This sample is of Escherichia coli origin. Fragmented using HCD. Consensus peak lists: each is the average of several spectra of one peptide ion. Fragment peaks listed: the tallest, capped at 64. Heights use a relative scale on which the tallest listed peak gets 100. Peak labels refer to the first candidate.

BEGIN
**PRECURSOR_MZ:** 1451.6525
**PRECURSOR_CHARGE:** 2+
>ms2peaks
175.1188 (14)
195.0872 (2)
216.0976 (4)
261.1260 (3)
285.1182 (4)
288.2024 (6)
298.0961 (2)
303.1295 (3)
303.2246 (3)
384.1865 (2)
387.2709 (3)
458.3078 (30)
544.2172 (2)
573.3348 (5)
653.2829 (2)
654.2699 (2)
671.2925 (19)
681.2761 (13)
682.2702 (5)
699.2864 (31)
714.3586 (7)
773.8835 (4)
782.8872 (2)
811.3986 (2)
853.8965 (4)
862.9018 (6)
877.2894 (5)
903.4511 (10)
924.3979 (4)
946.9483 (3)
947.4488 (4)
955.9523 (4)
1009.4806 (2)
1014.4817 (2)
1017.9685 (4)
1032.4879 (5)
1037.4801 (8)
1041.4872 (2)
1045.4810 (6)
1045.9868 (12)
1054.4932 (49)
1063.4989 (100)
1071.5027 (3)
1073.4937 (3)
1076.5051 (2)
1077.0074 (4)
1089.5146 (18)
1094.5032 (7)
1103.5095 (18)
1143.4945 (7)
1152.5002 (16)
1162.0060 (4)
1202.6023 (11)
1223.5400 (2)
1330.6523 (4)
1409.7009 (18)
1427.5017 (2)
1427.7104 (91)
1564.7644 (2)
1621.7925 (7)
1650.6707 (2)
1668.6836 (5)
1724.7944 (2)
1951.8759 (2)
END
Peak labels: 175.12 (y1); 195.09 (int. GH); 288.20 (y2); 298.10 (int. CGH); 387.27 (y3); 458.31 (y4); 573.33 (y5); 714.36 (y13²⁺); 773.88 (y14-H2O²⁺); 782.89 (y14²⁺); 811.40 (y15²⁺); 853.90 (y16-H2O²⁺); 862.90 (y16²⁺); 903.45 (y8); 946.95 (y18-H2O²⁺); 947.45 (y18-NH3²⁺); 955.95 (y18²⁺); 1014.48 (y9-H2O); 1032.49 (y9); 1054.49 (y20-H3PO4²⁺); 1071.50 (y10-H2O); 1089.51 (y10); 1202.60 (y11); 1330.65 (y12); 1409.70 (y13-H2O); 1427.71 (y13); 1564.76 (y14); 1621.79 (y15); 1724.79 (y16)
ID: AWPGVWT[+79.9663]NSVCGHPQLGESNEDAVIR
Estimated confidence: uncertain, 55%
Alternatives: AWPGVWTNS[+79.9663]VCGHPQLGESNEDAVIR [uncertain, 45%]
Organism: Escherichia coli